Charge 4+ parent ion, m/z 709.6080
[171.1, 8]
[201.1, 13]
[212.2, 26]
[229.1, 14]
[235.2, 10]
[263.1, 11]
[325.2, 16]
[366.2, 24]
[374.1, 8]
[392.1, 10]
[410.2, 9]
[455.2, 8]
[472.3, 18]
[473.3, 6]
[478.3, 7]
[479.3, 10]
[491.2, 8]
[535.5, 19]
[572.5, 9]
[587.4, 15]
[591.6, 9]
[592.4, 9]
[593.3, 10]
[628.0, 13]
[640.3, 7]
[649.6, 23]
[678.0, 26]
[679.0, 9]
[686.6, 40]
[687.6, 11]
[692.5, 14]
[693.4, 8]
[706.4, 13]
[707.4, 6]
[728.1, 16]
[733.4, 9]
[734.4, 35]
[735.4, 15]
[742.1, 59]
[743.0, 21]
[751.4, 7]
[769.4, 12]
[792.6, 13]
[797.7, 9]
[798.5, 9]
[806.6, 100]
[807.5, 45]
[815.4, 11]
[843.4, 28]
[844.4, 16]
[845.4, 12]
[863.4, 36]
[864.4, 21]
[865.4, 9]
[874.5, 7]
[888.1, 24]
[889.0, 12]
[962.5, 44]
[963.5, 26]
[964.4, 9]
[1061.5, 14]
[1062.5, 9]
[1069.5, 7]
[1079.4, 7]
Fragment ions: y2 +GK[Label:13C(6)15N(2)] = 212.2; y3 +L = 325.2; y4 +F = 472.3; y5 +D = 587.4; y6 +F = 734.4; y7 +E = 863.4; y8 +V = 962.5; y9 +V = 1061.5; b2 +VE = 229.1; b3 +H = 366.2; b4 +I = 479.3; b5 +N = 593.3; b6 +L = 706.4; b7 +H = 843.4; b9 +PE = 1069.5; b9 2+ = 535.5; b11 2+ +LD = 649.6; b12 2+ +G = 678.0; b13 2+ +Q = 742.1; b14 2+ +E = 806.6; b15 2+ +Y = 888.1; y4-NH3 = 455.2; a2 = 201.1; a7 = 815.4; y4 isotope = 473.3; b6 isotope = 707.4; y6 isotope = 735.4; b7 isotope = 844.4; y7 isotope = 864.4; y8 isotope = 963.5; y9 isotope = 1062.5
Possible sequences:
- VEHINLHPELDGQEYVVEFDFLGK[Label:13C(6)15N(2)] [99%]
Precursor error: +0.8 ppm
Source protein: DNA topoisomerase 1 (TOP1, P11387)
Neutral mass: 2834.403 Da
Residues the ladder does not order: V1-E2, P8-E9, L10-D11, G23-K24

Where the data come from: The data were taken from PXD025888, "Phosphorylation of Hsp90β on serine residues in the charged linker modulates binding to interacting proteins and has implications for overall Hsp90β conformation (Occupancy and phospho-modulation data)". Sample source (organism): Homo sapiens. Acquisition instrument: Orbitrap Fusion. The fragment scans are low resolution (about ±0.5 m/z).